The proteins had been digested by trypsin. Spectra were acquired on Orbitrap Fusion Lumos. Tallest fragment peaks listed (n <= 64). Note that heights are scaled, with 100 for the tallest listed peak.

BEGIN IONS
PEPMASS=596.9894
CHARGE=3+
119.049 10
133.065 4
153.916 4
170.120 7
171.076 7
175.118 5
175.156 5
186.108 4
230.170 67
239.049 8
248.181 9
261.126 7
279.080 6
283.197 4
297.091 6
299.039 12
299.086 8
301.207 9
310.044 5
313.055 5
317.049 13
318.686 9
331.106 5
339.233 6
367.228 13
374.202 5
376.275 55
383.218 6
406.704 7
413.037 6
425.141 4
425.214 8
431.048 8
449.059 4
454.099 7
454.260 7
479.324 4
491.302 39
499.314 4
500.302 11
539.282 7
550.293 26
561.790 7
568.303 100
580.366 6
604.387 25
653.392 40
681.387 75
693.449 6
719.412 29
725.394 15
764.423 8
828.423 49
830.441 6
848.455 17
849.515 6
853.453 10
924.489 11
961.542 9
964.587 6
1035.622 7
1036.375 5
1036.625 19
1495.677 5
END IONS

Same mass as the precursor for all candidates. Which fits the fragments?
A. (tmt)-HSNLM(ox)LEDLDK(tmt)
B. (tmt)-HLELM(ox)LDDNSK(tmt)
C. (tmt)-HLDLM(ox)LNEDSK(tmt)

Choice A, (tmt)-HSNLM(ox)LEDLDK(tmt). Series b and y, matched ions: 11 for A, 2 for B and 2 for C.

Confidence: very high
Matched peaks: 568.303 (b3) | 681.387 (b4) | 230.170 (tag ion) | 376.275 (y1) | 828.423 (b5) | 653.392 (a4) | 491.302 (y2) | 719.412 (y4) | 550.293 (b3-H2O) | 604.387 (y3) | 848.455 (y5) | 367.228 (b1) | 961.542 (y6) | 764.423 (b5-CH4SO) | 261.126 (internal-LM(ox)) | 454.260 (b2) | 830.441 (y5-H2O) | 339.233 (a1)